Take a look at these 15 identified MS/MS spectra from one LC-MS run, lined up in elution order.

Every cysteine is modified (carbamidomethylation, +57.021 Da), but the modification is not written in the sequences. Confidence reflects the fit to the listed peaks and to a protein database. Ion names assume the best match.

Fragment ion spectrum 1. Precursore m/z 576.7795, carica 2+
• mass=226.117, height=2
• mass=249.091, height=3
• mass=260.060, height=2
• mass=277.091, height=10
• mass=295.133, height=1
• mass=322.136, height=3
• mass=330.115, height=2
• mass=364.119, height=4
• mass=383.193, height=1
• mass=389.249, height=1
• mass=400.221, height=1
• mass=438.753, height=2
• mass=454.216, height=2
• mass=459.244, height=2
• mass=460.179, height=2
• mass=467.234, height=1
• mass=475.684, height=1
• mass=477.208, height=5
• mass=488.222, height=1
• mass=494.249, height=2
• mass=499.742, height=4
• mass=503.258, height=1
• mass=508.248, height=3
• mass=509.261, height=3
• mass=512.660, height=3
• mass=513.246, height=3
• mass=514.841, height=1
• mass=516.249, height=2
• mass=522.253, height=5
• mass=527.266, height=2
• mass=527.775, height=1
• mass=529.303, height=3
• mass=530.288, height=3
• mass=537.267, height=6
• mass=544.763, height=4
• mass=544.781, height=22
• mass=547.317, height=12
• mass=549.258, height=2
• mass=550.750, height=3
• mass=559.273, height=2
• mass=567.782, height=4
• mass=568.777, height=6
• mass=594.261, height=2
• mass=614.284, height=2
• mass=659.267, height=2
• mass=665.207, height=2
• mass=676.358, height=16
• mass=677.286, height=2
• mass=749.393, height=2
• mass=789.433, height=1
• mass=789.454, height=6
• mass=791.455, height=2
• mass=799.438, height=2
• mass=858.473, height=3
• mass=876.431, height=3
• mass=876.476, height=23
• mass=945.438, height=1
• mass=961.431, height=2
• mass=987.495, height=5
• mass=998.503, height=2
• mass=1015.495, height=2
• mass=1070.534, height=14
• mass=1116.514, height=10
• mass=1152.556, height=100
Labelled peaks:
m/z 389.249: y3
m/z 547.317: y5
m/z 676.358: y6
m/z 789.454: y7
m/z 876.476: y8
m/z 503.258: y9^2
m/z 364.119: b3
m/z 477.208: b4
m/z 677.286: b6
m/z 529.303: y5-18
m/z 530.288: y5-17
m/z 858.473: y8-18
m/z 987.495: y9-18
m/z 494.249: y9-18^2
m/z 659.267: b6-18
m/z 249.091: a2
m/z 544.781: parent-64^2
m/z 567.782: parent-18^2
m/z 1152.556: parent
Peptide call: M[Oxidation]ESLEASNKK, very high, 99%
Elemental formula: C46H81N13O19S
Explained intensity: 62%
Cleavages seen: 7 of 9

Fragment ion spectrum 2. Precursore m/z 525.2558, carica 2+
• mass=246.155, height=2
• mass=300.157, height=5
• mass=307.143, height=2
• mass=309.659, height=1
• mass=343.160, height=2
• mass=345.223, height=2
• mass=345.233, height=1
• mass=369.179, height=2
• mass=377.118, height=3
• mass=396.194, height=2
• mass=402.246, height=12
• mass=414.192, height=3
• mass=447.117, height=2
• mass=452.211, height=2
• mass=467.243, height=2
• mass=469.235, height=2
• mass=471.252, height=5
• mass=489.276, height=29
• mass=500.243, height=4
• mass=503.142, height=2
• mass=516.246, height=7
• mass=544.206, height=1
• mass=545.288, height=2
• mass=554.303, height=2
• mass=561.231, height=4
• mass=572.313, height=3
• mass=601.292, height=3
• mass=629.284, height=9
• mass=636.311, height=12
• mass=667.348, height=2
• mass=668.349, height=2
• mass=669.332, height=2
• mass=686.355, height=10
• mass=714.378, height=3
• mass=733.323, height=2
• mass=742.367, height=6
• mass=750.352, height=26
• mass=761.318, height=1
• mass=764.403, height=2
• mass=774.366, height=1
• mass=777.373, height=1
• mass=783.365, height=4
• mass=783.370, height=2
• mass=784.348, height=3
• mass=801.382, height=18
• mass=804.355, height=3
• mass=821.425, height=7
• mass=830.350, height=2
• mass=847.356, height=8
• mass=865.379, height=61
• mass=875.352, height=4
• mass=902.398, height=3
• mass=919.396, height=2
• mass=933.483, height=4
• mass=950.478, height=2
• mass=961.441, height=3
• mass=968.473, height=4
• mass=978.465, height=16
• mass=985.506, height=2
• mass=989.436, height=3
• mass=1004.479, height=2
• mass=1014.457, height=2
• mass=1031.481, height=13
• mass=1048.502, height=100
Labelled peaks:
m/z 246.155: y2
m/z 345.223: y3
m/z 402.246: y4
m/z 489.276: y5
m/z 636.311: y6
m/z 750.352: y7
m/z 865.379: y8
m/z 978.465: y9
m/z 300.157: b3
m/z 561.231: b5
m/z 804.355: b8
m/z 572.313: y6-64
m/z 686.355: y7-64
m/z 733.323: y7-17
m/z 801.382: y8-64
m/z 961.441: y9-17
m/z 544.206: b5-17
m/z 516.246: parent-18^2
m/z 343.160: internal LDN
Peptide call: ALDNM[Oxidation]SGVAR, very high, 99%
Elemental formula: C41H72N14O16S
Explained intensity: 48%
Cleavages seen: 8 of 9
Likely co-fragmented peptide: DRVEELCK [z=2] - y2 307.143, b4 500.243, b5 629.284, b6 742.367, y6 777.373, b7 902.398, y7 933.483

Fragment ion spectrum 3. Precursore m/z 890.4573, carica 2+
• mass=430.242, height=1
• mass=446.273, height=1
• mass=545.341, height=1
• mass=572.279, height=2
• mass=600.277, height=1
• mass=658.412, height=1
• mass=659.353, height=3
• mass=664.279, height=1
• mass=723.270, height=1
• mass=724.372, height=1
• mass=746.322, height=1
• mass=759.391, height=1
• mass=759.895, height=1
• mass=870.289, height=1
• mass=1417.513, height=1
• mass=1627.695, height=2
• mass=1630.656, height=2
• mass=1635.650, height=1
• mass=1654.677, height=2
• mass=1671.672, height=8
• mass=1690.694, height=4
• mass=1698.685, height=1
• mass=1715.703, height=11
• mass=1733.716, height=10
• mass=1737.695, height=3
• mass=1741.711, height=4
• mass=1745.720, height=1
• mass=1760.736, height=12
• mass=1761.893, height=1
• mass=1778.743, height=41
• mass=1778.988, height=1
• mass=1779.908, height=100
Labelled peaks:
m/z 446.273: y4
m/z 545.341: y5
m/z 659.353: y12^2
m/z 759.391: y14^2
m/z 600.277: b5
m/z 724.372: b13^2
m/z 572.279: a5
m/z 1779.908: parent
m/z 759.895: y14^2 iso1
Peptide call: YVAEHHNAEAIVISAR, high, 90%
Elemental formula: C78H122N24O24
Explained intensity: 50%
Cleavages seen: 6 of 15

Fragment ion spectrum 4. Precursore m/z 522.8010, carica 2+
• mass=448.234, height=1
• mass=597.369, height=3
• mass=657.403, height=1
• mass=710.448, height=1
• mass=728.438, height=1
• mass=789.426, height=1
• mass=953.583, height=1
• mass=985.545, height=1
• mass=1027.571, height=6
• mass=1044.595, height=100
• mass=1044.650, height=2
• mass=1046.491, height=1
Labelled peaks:
m/z 448.234: y3
m/z 789.426: y6
m/z 597.369: b5
m/z 710.448: b6
m/z 1044.595: parent
Peptide call: RVVLEICR, high, 90%
Elemental formula: C44H81N15O12S
Explained intensity: 88%
Cleavages seen: 3 of 7

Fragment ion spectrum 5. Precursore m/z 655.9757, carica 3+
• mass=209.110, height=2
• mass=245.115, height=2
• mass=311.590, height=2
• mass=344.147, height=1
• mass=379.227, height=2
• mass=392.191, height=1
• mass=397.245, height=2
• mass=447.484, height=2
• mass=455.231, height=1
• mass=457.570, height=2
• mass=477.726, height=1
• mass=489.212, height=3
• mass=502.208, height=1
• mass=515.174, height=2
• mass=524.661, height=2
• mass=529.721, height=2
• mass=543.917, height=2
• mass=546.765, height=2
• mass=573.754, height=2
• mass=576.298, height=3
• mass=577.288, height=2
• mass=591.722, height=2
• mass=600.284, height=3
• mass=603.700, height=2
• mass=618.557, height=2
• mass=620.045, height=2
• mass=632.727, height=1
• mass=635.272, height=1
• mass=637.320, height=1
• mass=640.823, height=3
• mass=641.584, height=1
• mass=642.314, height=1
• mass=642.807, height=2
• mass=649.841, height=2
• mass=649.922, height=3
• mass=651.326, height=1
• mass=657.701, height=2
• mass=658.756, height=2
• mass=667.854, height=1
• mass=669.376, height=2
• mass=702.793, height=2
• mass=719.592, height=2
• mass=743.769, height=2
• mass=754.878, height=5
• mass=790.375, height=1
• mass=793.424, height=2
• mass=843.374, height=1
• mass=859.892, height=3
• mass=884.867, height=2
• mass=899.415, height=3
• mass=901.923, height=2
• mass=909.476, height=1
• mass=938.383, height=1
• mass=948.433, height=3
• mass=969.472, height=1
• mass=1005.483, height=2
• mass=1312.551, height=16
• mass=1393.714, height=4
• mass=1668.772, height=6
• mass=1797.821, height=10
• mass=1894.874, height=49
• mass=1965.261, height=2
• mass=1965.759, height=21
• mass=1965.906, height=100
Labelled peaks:
m/z 576.298: y10^2
m/z 640.823: y11^2
m/z 1393.714: y12
m/z 754.878: y13^2
m/z 1668.772: y14
m/z 1797.821: y15
m/z 899.415: y15^2
m/z 1894.874: y16
m/z 1965.906: parent
Peptide call: APECDLESRPLMAYGTR, high, 90%
Elemental formula: C82H132N24O28S2
Explained intensity: 58%
Cleavages seen: 7 of 16

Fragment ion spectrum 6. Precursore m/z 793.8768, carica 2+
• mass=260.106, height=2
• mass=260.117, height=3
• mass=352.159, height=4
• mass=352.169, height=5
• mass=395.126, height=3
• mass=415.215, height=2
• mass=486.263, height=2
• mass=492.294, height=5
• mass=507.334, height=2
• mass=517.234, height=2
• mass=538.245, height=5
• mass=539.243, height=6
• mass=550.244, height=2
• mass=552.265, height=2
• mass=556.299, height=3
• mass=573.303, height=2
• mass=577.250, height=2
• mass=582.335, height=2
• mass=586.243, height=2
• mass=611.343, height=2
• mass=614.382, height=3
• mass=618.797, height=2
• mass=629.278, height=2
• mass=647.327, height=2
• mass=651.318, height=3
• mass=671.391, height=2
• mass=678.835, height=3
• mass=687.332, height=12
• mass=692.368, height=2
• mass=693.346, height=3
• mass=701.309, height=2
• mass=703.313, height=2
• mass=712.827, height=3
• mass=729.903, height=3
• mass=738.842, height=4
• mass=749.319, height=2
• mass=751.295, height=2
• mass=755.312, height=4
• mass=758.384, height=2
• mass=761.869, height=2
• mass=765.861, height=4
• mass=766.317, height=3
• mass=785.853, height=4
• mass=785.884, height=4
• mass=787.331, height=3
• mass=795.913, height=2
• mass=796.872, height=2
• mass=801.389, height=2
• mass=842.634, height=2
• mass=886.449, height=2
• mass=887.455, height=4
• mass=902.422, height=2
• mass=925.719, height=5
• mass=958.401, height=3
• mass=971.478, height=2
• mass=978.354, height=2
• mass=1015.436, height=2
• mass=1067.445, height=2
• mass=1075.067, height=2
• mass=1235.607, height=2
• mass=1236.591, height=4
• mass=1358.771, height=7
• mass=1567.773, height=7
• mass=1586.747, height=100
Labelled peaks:
m/z 492.294: y4
m/z 758.384: y6
m/z 415.215: y7^2
m/z 886.449: y8
m/z 1235.607: y10
m/z 352.159: b3
m/z 538.245: b4
m/z 701.309: b5
m/z 958.401: b8
m/z 1586.747: parent
Peptide call: DVHWYGAEHGFIR, high, 90%
Elemental formula: C74H99N21O19
Explained intensity: 44%
Cleavages seen: 7 of 12

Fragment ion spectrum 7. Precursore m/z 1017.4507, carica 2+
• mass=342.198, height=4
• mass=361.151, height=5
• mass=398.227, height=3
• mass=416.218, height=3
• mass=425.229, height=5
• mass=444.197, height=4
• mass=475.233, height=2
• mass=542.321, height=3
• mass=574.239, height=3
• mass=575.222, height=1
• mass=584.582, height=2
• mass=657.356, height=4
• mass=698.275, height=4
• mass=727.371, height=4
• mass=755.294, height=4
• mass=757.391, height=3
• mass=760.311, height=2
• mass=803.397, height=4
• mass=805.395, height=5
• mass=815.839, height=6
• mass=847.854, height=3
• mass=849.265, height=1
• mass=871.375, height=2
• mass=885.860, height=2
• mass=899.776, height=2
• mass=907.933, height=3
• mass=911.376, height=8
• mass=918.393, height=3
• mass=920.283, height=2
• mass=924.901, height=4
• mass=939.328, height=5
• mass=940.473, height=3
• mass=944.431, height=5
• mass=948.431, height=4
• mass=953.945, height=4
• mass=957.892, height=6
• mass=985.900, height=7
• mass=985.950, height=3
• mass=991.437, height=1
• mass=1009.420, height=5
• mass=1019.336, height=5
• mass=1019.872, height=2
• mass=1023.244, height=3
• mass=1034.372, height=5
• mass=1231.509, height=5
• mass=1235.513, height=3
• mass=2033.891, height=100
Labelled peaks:
m/z 1231.509: y10
m/z 911.376: y15^2
m/z 342.198: b3
m/z 542.321: b5
m/z 803.397: b7
m/z 2033.891: parent
Peptide call: LVETVNM[Oxidation]PTDYGDFTCR, high, 90%
Elemental formula: C86H132N22O31S2
Explained intensity: 46%
Cleavages seen: 4 of 16

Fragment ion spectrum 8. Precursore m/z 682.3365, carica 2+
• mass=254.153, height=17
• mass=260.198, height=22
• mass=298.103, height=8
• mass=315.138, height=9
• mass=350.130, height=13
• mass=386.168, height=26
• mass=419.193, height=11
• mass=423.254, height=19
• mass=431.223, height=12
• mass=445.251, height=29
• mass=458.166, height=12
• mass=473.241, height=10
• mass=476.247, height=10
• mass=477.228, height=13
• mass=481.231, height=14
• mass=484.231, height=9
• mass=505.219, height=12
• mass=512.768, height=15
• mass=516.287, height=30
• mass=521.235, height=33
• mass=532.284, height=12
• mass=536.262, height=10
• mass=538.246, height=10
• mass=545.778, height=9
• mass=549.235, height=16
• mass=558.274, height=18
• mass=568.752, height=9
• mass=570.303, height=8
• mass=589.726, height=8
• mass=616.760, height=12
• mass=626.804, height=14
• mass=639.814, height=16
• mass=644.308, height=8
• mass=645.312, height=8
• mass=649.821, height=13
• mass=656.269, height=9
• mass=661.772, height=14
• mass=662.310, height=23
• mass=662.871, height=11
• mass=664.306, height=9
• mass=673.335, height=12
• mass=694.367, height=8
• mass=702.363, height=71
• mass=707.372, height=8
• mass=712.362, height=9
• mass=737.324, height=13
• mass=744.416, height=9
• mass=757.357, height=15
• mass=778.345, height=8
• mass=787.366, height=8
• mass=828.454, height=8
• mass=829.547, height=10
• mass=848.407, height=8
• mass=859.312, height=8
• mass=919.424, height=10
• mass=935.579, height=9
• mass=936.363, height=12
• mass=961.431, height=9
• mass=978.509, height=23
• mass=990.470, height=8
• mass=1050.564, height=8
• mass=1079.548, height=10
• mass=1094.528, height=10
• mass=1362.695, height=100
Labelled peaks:
m/z 445.251: y4
m/z 516.287: y5
m/z 702.363: y6
m/z 978.509: y8
m/z 386.168: b4
m/z 549.235: b5
m/z 662.310: b6
m/z 848.407: b7
m/z 919.424: b8
m/z 990.470: b9
m/z 298.103: b3-17
m/z 644.308: b6-18
m/z 521.235: a5
m/z 673.335: parent-18^2
m/z 476.247: internal QAYL
Peptide call: ADQAYLWAAQAR, very high, 99%
Elemental formula: C61H90N18O18
Explained intensity: 33%
Cleavages seen: 6 of 11

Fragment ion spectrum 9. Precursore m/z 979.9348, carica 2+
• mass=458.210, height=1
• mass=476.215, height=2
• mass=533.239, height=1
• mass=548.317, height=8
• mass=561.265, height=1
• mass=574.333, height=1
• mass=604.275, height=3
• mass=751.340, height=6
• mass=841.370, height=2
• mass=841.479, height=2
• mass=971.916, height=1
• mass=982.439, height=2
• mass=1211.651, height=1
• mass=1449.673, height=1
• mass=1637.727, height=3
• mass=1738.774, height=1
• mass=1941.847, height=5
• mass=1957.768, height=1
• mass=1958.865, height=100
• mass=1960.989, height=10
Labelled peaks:
m/z 548.317: y4
m/z 1637.727: y14
m/z 1738.774: y15
m/z 841.370: b8
m/z 561.265: b6-18
m/z 1958.865: parent
Peptide call: YGTSGLFDEGSCHPYLR, high, 90%
Elemental formula: C86H123N23O28S
Explained intensity: 75%
Cleavages seen: 4 of 16

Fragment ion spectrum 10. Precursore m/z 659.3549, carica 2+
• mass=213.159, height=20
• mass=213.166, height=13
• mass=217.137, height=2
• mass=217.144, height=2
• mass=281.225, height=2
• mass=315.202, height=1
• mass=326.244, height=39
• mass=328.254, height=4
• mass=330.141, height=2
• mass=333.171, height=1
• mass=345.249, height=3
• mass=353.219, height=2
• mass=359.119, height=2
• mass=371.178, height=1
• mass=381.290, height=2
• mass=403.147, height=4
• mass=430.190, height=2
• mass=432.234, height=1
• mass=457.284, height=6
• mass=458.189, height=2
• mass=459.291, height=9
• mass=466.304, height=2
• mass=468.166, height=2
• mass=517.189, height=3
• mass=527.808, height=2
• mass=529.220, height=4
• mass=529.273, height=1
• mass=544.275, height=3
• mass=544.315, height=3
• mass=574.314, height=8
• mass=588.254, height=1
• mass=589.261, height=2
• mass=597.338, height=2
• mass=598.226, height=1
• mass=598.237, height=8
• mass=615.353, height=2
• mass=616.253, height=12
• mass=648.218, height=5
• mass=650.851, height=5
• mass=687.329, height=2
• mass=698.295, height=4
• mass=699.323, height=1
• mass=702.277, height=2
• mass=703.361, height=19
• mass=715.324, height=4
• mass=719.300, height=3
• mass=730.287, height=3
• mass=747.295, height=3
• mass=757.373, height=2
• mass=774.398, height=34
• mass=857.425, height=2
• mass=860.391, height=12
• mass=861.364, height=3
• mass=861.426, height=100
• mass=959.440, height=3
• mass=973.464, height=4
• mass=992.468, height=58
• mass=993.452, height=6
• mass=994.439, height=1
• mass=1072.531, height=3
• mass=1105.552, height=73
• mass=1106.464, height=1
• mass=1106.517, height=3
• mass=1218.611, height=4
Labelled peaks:
m/z 345.249: y3
m/z 459.291: y4
m/z 574.314: y5
m/z 703.361: y6
m/z 774.398: y7
m/z 861.426: y8
m/z 992.468: y9
m/z 1105.552: y10
m/z 213.159: b2
m/z 326.244: b3
m/z 457.284: b4
m/z 544.315: b5
m/z 615.353: b6
m/z 973.464: b9
m/z 1072.531: b10
m/z 757.373: y7-17
m/z 544.275: y10-18^2
m/z 597.338: b6-18
m/z 359.119: internal EDN
m/z 403.147: internal SAED
m/z 458.189: internal EDNV
Peptide call: VILMSAEDNVVK, very high, 99%
Elemental formula: C57H100N14O19S
Explained intensity: 74%
Cleavages seen: 9 of 11

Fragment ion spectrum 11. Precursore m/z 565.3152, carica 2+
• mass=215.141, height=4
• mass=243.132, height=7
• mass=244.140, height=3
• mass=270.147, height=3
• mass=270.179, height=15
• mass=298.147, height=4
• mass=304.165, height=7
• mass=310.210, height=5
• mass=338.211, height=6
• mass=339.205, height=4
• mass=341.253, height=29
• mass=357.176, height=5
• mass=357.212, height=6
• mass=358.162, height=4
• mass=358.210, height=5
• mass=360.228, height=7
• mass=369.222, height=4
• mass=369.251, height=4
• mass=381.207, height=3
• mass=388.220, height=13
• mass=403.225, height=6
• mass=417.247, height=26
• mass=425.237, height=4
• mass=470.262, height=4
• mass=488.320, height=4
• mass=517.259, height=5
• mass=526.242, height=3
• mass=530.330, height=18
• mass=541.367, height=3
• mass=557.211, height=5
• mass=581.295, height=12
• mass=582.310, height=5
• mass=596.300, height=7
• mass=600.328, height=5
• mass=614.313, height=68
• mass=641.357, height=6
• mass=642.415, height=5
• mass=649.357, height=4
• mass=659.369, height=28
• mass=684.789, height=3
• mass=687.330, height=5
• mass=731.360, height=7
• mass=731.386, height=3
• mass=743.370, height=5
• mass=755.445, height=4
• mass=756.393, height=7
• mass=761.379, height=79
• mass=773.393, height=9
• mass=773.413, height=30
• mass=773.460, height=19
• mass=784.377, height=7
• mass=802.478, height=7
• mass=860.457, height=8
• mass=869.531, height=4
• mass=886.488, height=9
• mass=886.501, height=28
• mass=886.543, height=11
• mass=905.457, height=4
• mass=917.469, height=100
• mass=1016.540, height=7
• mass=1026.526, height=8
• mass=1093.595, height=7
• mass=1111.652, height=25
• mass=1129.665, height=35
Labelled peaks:
m/z 388.220: y4
m/z 517.259: y5
m/z 614.313: y6
m/z 761.379: y7
m/z 860.457: y8
m/z 917.469: y9
m/z 1016.540: y10
m/z 270.179: b3
m/z 369.251: b4
m/z 596.300: y6-18
m/z 743.370: y7-18
m/z 341.253: a4
m/z 304.165: internal GVF
Peptide call: LVGVFPEGPSK, very high, 99%
Elemental formula: C53H84N12O15
Explained intensity: 44%
Cleavages seen: 7 of 10
Likely co-fragmented peptide: ELLNEIGGVGK [z=2] - b2 243.132, y5 417.247, b4 470.262, y6 530.330, y7 659.369, y8 773.413, y9 886.501

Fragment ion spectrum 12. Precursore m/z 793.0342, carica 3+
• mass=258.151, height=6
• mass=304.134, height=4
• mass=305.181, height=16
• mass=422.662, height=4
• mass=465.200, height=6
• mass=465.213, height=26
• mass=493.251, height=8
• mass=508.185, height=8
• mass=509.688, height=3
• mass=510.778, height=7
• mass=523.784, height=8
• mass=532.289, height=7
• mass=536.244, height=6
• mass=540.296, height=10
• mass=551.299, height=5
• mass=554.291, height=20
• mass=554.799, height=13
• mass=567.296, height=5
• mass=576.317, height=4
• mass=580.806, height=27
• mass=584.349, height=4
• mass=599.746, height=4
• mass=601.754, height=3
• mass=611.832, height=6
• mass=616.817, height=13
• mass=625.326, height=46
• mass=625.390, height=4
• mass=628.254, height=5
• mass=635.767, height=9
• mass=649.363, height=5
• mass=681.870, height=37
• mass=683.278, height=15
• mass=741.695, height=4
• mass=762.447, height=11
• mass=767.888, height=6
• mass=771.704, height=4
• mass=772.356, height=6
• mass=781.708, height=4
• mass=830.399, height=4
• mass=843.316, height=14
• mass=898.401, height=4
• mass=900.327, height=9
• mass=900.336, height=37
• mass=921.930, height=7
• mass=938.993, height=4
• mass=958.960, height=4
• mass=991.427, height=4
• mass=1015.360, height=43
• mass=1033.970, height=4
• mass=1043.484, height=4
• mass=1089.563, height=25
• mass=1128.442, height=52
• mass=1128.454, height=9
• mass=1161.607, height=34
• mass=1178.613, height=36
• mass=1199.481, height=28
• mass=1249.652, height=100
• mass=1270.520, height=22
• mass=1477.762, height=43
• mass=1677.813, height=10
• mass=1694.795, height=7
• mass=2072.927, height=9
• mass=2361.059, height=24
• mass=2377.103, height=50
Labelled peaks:
m/z 305.181: y3
m/z 465.213: y4
m/z 536.244: y5
m/z 683.278: y6
m/z 843.316: y7
m/z 900.336: y8
m/z 1015.360: y9
m/z 508.185: y9^2
m/z 1128.454: y10
m/z 1199.481: y11
m/z 1270.520: y12
m/z 635.767: y12^2
m/z 649.363: b6
m/z 762.447: b7
m/z 510.778: b10^2
m/z 554.291: b11^2
m/z 1178.613: b12
m/z 1249.652: b13
m/z 625.326: b13^2
m/z 681.870: b14^2
m/z 1477.762: b15
m/z 767.888: b16^2
m/z 1694.795: b17
m/z 2072.927: b20
m/z 1089.563: b11-18
m/z 580.806: b12-18^2
m/z 616.817: b13-17^2
m/z 1677.813: b17-17
m/z 771.704: parent-64^3
m/z 2377.103: parent
Peptide call: DGIIHLINSGSAALDGCM[Oxidation]ACTGK, very high, 99%
Elemental formula: C96H161N29O35S3
Explained intensity: 71%
Cleavages seen: 13 of 22

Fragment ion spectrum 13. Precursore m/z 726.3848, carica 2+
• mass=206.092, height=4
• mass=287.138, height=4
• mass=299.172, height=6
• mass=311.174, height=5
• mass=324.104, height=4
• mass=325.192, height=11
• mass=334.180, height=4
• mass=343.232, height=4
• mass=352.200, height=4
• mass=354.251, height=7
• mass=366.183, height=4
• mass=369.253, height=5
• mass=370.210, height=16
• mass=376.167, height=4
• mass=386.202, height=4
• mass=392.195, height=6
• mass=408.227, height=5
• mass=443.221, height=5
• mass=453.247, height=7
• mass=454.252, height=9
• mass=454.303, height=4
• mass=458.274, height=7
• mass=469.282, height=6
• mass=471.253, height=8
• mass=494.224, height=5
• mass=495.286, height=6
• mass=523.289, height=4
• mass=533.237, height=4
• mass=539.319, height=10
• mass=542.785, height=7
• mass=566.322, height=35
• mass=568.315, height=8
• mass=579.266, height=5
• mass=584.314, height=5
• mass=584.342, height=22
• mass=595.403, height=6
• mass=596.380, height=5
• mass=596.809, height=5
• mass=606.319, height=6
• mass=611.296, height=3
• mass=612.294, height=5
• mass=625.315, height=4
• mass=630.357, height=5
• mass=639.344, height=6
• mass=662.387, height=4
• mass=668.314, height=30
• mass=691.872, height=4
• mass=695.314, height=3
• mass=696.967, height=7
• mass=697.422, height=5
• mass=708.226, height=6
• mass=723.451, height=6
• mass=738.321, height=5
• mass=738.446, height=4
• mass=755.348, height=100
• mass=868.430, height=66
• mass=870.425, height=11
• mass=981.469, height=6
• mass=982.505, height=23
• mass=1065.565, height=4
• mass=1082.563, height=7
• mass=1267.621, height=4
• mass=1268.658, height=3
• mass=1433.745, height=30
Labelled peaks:
m/z 611.296: y4
m/z 668.314: y5
m/z 755.348: y6
m/z 868.430: y7
m/z 1082.563: y9
m/z 370.210: b4
m/z 471.253: b5
m/z 584.342: b6
m/z 697.422: b7
m/z 738.321: y6-17
m/z 596.809: y10-18^2
m/z 625.315: y11-18^2
m/z 352.200: b4-18
m/z 453.247: b5-18
m/z 566.322: b6-18
m/z 299.172: internal LGQ
Peptide call: ALGQTIISGICYR, very high, 99%
Elemental formula: C63H106N18O19S
Explained intensity: 52%
Cleavages seen: 6 of 12

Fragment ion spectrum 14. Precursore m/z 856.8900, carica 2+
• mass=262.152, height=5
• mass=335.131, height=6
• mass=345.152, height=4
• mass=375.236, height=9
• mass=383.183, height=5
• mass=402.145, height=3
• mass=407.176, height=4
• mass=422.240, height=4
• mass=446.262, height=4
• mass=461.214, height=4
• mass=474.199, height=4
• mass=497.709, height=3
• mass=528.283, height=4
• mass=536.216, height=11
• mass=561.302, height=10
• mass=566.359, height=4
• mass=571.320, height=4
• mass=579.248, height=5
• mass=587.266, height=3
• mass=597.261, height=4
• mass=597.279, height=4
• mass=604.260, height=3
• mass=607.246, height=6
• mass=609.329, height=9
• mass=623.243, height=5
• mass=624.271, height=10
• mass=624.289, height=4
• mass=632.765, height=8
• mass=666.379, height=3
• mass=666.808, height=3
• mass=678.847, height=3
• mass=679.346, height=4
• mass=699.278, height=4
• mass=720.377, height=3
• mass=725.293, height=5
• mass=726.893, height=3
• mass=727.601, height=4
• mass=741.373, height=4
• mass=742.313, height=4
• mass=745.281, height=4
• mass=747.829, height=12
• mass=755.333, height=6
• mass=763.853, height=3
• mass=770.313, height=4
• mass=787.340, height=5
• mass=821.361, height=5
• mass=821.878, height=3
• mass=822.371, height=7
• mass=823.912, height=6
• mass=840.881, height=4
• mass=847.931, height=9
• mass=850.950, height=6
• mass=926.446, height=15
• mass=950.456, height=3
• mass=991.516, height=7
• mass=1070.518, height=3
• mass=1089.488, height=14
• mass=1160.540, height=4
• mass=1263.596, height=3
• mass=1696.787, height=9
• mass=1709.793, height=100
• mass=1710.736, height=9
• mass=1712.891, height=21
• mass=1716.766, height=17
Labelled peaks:
m/z 262.152: y2
m/z 375.236: y3
m/z 446.262: y4
m/z 609.329: y5
m/z 926.446: y8
m/z 1089.488: y9
m/z 1160.540: y10
m/z 747.829: y13^2
m/z 821.361: y14^2
m/z 624.271: b6
m/z 787.340: b7
m/z 536.216: b5-17
m/z 607.246: b6-17
m/z 770.313: b7-17
m/z 335.131: internal YGN
Peptide call: AFYGNAYADMYAISR, very high, 99%
Elemental formula: C78H109N19O23S
Explained intensity: 26%
Cleavages seen: 9 of 14

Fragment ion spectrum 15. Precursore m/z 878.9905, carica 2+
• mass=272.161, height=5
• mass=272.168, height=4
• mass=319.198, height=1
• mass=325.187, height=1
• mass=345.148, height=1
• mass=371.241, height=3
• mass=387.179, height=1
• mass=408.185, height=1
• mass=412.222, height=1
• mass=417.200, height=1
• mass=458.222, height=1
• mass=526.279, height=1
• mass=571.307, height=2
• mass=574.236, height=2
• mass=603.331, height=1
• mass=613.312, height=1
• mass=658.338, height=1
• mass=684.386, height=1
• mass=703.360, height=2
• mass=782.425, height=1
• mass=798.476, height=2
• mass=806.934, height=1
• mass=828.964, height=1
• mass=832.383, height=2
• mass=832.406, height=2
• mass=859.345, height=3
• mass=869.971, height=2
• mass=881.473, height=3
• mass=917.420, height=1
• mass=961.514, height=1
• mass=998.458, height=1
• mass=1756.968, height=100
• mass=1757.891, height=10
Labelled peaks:
m/z 703.360: y6
m/z 832.406: y7
m/z 272.161: b3
m/z 458.222: b5
m/z 571.307: b6
m/z 684.386: b7
m/z 325.187: b4-18
m/z 869.971: parent-18^2
m/z 1756.968: parent
Peptide call: TGLADLIIKEELEGQK, high, 90%
Elemental formula: C77H133N19O27
Explained intensity: 72%
Cleavages seen: 6 of 15

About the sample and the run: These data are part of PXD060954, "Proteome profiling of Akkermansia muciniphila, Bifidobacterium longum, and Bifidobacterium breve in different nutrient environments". This sample is of Akkermansia muciniphila ATCC BAA-835 origin. The study asks how glycans shape growth and protein expression of Akkermansia muciniphila, Bifidobacterium breve and Bifidobacterium longum in monoculture and pairwise co-culture. Cultures were grown anaerobically for 24 h in BHI base medium alone or with glucose + N-acetylglucosamine, mucin or arabinoxylan, with three biological replicates each, and analysed by label-free proteomics. Digested with trypsin. Acquired on timsTOF Pro.